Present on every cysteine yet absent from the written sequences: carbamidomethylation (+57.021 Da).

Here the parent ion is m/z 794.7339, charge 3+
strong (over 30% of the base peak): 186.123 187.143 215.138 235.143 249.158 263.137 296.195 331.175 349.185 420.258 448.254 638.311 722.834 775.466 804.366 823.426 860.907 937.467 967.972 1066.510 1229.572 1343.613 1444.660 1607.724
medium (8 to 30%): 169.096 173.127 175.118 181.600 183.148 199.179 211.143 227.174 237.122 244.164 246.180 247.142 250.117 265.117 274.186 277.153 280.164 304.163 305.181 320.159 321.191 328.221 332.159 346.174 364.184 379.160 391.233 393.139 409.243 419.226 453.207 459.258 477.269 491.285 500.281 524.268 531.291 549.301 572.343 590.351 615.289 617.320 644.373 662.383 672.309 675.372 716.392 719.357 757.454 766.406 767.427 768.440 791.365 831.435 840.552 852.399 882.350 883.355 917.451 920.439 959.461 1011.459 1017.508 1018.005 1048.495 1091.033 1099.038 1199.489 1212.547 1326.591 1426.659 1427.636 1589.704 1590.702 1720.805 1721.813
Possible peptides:
1) GKYVTLIYTNYENGKNDYVK, probability 99%
Chemical formula: C109H164N26O34
Calculated mass: 2381.1903 Da
Mass error: -4.4 ppm
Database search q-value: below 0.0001
Protein's organism: Mus musculus
Stretches of unproven order: G1-K2, V19-K20
Interpreted peaks:
y2: 246.18
y3: 409.24
y4: 524.27
y5: 638.31
y6: 766.41
y7: 823.43
y8: 937.47
y9: 1066.51
y10: 1229.57
y10^2: 615.29
y11: 1343.61
y11^2: 672.31
y12: 1444.66
y12^2: 722.83
y13: 1607.72
y13^2: 804.37
y14: 1720.81
y14^2: 860.91
y15^2: 917.45
y16^2: 967.97
y17^2: 1017.51
y18^2: 1099.04
b2: 186.12
b3: 349.19
b4: 448.25
b5: 549.30
b6: 662.38
b7: 775.47
y3-H2O: 391.23
y8-NH3: 920.44
y9-H2O: 1048.50
y10-NH3: 1212.55
y11-NH3: 1326.59
y12-H2O: 1426.66
y12-NH3: 1427.64
y13-H2O: 1589.70
y13-NH3: 1590.70
y14-NH3^2: 852.40
y16-NH3^2: 959.46
b2-NH3: 169.10
b3-H2O: 331.18
b3-NH3: 332.16
b5-H2O: 531.29
b6-H2O: 644.37
b7-H2O: 757.45
a3: 321.19
a4: 420.26
int. TL-CO: 187.14
int. LI-CO: 199.18
int. TL: 215.14
int. LI: 227.17
int. YV-CO: 235.14
int. YT-CO: 237.12
int. IY-CO: 249.16
int. YV: 263.14
int. YT: 265.12
int. IY: 277.15
int. TLI: 328.22
int. YVT-H2O: 346.17
int. YVT: 364.18
int. YTN: 379.16
int. NDY: 393.14
int. YVTL: 477.27
int. TLIY: 491.29
y17^2 isotope: 1018.01
y14 isotope: 1721.81

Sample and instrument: Taxon: Mus musculus. Recorded for this sample: material: neutrophils; treatment: fMLP; bait GST-Rac1-G15A; extract: GST-Rac1-G15A pull-down, high-pH reversed-phase fractions. Digested with trypsin. Fragment spectra were generated by HCD and measured on Orbitrap Fusion Lumos.